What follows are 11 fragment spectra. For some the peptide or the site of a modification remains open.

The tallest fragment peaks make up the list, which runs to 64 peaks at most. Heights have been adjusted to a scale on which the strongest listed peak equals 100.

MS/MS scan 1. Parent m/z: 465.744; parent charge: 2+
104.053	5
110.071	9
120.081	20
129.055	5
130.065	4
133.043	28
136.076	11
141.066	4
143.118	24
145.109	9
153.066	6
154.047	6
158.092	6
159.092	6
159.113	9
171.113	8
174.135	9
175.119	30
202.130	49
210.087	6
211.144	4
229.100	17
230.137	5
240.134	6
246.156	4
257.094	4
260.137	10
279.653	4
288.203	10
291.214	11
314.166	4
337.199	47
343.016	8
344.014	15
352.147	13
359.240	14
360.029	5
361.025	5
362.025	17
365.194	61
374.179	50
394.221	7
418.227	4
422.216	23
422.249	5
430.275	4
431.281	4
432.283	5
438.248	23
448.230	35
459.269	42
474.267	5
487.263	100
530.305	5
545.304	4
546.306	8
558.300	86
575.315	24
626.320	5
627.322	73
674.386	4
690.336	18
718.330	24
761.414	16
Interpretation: unidentified

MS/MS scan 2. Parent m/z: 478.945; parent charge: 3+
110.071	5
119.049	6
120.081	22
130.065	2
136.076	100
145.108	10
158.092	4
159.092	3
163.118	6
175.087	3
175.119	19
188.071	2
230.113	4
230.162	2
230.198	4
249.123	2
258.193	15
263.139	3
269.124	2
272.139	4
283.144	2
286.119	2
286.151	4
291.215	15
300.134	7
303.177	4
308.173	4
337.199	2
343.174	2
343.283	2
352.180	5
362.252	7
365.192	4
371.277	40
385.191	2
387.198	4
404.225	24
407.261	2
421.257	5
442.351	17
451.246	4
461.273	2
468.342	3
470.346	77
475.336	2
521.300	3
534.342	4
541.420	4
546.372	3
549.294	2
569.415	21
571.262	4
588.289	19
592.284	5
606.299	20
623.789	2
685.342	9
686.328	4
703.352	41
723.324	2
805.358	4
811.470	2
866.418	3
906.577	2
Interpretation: not identified

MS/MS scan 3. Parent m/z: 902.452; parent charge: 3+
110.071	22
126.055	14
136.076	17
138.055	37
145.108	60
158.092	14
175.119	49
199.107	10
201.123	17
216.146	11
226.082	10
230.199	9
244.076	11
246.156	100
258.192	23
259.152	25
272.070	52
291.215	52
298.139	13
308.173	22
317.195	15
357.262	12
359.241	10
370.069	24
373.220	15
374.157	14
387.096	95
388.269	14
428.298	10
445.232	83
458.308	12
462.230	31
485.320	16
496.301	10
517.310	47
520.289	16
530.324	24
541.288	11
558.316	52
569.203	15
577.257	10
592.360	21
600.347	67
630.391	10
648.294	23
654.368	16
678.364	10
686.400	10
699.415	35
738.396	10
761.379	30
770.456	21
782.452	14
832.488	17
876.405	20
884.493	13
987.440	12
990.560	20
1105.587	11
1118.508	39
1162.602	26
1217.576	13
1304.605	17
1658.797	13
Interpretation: not identified

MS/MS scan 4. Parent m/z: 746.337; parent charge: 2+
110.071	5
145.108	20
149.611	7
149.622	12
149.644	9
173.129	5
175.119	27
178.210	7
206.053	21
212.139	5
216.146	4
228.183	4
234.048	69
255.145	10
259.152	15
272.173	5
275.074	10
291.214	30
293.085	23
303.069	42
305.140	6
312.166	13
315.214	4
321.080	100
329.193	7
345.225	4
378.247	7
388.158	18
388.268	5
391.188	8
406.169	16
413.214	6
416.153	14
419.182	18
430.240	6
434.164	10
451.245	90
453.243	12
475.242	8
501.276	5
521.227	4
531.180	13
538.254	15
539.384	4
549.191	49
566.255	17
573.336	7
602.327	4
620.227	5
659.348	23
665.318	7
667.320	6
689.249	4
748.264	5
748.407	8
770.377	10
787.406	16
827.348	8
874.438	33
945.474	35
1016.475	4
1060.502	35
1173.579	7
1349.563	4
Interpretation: unidentified

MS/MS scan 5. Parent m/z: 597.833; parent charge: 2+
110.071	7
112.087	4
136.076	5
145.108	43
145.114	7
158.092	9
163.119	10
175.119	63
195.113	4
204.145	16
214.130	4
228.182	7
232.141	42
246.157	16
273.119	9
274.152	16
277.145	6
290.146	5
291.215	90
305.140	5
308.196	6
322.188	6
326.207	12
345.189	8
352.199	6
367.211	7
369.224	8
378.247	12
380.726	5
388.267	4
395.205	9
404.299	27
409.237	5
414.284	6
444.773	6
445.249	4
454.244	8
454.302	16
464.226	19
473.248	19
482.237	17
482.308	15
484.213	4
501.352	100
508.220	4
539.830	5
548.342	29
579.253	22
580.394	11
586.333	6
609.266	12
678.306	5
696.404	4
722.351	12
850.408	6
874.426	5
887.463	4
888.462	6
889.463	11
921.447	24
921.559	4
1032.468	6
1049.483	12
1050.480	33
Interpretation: [iTRAQ4plex]-SYSDPPLK[iTRAQ4plex]
Confidence in the match: toss-up
Assigned peaks: imm(Y) 136.076, tag ion 145.108, internal PP 195.113, a1+ 204.145, b1+ 232.141, y1+ 291.215, internal PPL 308.196, a2+ 367.211, b2+ 395.205, y2+ 404.299, a3+ 454.244, b3-H2O+ 464.226, b3+ 482.237, y3+ 501.352, b4-H2O+ 579.253, y4-H2O+ 580.394, y5-NH3+ 696.404

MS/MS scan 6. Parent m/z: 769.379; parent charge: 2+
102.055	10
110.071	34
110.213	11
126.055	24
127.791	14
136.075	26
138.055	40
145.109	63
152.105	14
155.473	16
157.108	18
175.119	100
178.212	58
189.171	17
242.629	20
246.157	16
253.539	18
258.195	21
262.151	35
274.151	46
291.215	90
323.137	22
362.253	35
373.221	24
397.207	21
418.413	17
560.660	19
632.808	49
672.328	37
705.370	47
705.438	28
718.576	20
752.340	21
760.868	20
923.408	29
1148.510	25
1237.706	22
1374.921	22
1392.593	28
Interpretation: not identified

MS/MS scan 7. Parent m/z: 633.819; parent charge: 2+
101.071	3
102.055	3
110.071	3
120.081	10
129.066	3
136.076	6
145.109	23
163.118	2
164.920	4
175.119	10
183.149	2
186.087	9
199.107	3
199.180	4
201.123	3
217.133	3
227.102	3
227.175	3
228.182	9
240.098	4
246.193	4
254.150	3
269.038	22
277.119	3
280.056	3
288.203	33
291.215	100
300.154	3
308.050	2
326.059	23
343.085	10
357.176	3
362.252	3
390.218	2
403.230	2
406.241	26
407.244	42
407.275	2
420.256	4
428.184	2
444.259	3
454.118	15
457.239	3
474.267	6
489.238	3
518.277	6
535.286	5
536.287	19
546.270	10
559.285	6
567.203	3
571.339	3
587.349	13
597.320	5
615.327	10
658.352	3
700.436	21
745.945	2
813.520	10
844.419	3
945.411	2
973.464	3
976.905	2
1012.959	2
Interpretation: none found

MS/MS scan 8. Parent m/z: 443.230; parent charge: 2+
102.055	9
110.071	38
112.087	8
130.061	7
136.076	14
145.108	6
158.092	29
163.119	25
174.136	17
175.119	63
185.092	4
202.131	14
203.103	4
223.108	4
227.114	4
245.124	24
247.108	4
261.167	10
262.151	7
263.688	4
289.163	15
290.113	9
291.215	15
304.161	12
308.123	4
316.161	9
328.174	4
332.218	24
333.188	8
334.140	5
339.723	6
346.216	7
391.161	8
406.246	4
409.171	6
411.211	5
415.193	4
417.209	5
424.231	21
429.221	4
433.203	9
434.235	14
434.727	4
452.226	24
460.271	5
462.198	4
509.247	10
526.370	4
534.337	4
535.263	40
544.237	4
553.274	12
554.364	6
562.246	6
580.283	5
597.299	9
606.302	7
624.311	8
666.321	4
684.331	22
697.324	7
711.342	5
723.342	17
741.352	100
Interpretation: not identified

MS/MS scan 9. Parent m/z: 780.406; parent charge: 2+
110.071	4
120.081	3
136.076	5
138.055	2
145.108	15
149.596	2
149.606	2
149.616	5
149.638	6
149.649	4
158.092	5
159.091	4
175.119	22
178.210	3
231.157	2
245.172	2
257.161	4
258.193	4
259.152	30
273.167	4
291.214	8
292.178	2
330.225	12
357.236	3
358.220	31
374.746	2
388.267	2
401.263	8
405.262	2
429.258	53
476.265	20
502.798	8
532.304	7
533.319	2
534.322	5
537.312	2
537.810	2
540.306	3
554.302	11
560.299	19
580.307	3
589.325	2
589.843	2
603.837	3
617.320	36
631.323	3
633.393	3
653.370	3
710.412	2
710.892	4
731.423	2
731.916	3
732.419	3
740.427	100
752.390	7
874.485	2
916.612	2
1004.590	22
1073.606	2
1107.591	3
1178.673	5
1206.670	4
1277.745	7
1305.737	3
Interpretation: not identified

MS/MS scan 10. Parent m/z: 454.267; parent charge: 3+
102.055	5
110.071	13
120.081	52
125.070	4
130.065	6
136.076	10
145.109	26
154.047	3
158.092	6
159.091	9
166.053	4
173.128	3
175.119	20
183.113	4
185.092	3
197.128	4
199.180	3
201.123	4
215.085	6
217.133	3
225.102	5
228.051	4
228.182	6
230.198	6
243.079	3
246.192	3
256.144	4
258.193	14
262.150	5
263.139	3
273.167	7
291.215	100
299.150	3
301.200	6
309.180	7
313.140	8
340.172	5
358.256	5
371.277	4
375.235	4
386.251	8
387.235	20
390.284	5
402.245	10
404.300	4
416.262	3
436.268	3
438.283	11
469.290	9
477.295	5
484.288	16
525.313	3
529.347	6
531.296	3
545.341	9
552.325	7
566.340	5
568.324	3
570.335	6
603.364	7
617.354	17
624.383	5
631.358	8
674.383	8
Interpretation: [iTRAQ4plex]-GALTTVEGLISR
Confidence in the match: very likely
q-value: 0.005
Assigned peaks: imm(E) 102.055, tag ion 145.109, y1-NH3+ 158.092, y1+ 175.119, y2+ 262.150, b2+ 273.167, a3+ 358.256, y3+ 375.235, b3+ 386.251, b4-H2O+ 469.290, y5+ 545.341, b5-H2O+ 570.335, y6+ 674.383

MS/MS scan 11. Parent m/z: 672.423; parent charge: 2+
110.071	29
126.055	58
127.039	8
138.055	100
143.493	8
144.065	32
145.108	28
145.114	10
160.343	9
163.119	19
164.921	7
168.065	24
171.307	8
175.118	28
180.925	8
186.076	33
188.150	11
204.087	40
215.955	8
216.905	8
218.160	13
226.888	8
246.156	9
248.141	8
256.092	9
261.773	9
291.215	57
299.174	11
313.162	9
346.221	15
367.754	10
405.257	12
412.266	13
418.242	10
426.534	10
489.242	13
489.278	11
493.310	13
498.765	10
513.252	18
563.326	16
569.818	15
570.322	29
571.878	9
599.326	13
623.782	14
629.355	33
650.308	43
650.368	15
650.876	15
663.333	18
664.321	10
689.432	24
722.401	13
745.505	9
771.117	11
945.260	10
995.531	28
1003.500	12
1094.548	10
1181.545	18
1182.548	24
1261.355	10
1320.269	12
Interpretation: no confident match

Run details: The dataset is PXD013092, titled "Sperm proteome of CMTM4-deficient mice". Species: Mus musculus. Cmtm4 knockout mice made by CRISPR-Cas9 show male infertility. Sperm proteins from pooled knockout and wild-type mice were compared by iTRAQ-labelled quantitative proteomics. Sample conditions: material: sperm; itraq mix: Cmtm4 knockout and wild type. The enzyme used for digestion was trypsin. The mass spectrometer used for acquisition was Q Exactive.